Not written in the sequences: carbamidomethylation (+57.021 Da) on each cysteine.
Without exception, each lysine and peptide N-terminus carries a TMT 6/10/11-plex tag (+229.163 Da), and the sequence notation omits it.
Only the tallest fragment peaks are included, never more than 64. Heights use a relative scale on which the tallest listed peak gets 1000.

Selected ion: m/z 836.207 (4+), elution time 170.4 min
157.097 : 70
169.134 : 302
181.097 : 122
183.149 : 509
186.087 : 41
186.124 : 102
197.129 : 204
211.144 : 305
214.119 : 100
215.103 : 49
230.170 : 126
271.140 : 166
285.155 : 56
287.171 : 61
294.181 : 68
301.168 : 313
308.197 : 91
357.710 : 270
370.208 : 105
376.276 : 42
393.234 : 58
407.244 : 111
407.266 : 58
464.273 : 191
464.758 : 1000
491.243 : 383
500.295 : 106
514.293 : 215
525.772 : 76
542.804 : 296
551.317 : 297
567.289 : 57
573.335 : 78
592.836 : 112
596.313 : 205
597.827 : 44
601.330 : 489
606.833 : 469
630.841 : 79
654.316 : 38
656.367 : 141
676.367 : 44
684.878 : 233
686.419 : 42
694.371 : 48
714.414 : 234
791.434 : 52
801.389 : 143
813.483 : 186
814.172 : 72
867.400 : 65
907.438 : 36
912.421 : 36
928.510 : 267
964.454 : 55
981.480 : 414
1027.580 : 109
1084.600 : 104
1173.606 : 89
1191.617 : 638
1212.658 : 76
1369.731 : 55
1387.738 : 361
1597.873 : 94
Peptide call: YAHLVDVGQVGVNVPIPVPLPM(+15.99)FSFTGSR
Conf.: very high, 99%
Molecular formula: C152[13C]4H242N37[15N]O41S | Intensity explained: 82% | Backbone bonds with an ion: 15 of 28 | Organism: Homo sapiens | Stretches of unproven order: V12-N13, V14-M22, F25-R29
Fragment assignments: b6++ (464.758) | y11-CH4SO (1191.617) | internal-PI-CO (183.149) | b3 (601.330) | b9++ (606.833) | y9-CH4SO (981.480) | y13-CH4SO (1387.738) | b3++ (301.168) | internal-PI (211.144) | internal-VP-CO (169.134) | b8++ (542.804) | b4++ (357.710) | b6 (928.510) | b4 (714.414) | b11++ (684.878) | b7++ (514.293) | internal-VP (197.129) | b2 (464.273) | b5 (813.483) | internal-GVN (271.140) | y7 (801.389) | b10++ (656.367) | tag ion (230.170) | b5++ (407.244) | b7 (1027.580) | internal-VGVN (370.208) | b8 (1084.600) | internal-VN-CO (186.124) | internal-VN (214.119) | y15-CH4SO (1597.873) | internal-PIP (308.197) | a3 (573.335) | b9 (1212.658) | internal-VG (157.097) | internal-PVP (294.181) | internal-VPIP (407.266) | b1 (393.234) | y5 (567.289) | internal-VGQ (285.155) | b13++ (791.434) | internal-VD (215.103) | b9-H2O++ (597.827) | b11-NH3++ (676.367) | a4 (686.419) | internal-GQ (186.087) | y6 (654.316)

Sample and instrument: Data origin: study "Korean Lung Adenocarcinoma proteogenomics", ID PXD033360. The sample material stems from Homo sapiens. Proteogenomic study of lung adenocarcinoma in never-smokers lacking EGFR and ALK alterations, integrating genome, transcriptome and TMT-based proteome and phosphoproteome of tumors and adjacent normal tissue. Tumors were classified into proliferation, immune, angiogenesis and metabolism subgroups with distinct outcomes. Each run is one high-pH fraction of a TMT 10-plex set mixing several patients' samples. Sample details: material: lung tissue; clinical group: never-smoker lung adenocarcinoma without EGFR or ALK alteration; extract: tryptic peptides, high-pH reversed-phase fraction, global proteome; fraction: 1. The enzyme used for digestion was trypsin. Instrument used: Q Exactive. Fragmentation used: HCD.